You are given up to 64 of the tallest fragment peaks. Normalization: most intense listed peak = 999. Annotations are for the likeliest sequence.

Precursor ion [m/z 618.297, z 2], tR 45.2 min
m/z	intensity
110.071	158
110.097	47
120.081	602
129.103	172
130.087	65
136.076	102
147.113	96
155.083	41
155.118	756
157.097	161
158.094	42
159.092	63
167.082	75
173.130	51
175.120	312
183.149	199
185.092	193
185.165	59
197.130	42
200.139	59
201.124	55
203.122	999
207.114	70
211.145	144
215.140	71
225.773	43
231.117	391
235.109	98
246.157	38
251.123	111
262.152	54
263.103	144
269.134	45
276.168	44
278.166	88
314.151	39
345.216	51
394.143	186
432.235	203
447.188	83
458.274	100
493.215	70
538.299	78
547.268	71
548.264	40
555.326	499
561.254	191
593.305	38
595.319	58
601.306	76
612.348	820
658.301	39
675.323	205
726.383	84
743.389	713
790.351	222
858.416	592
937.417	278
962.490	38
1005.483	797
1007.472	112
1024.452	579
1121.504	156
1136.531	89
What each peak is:
175.120  y(1)
262.152  y(2)
458.274  y(4)
555.326  y(5)
278.166  y(5) 2+
612.348  y(6)
743.389  y(7)
858.416  y(8)
1005.483  y(9)
1136.531  y(10)
231.117  b(2)
493.215  b(4)
158.094  y(1)-NH3
538.299  y(5)-NH3
595.319  y(6)-NH3
203.122  a(2)
155.083  int(GP)
197.130  int(PV)
235.109  int(FD-CO)
263.103  int(FD)
394.143  int(MFD)
120.081  immonium F
Best hit: VMFDMGPPVSR
Confidence: almost certain
Molecular formula: C54H86N14O15S2 | Calculated monoisotopic mass: 1234.5839 Da | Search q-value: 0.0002 | Precursor neutral mass: 1234.579 Da | Residues whose order the peaks leave open: P8-V9

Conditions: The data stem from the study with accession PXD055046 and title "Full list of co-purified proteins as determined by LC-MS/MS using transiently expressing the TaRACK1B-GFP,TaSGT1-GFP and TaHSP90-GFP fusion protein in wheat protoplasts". Organism of origin: Triticum aestivum. GFP-tagged wheat proteins TaRACK1B, TaSGT1 and TaHSP90 were transiently expressed in wheat protoplasts and immunoprecipitated to identify their co-purifying interacting proteins by LC-MS/MS. Each run holds the pull-down of one bait protein. Sample conditions: material: protoplasts; genotype: transient expression of TaSGT1-GFP; treatment: bait TaSGT1-GFP; time: 16 h after transfection; extract: immunoprecipitation eluate. Protease for the digest: trypsin. Precursors were fragmented using HCD.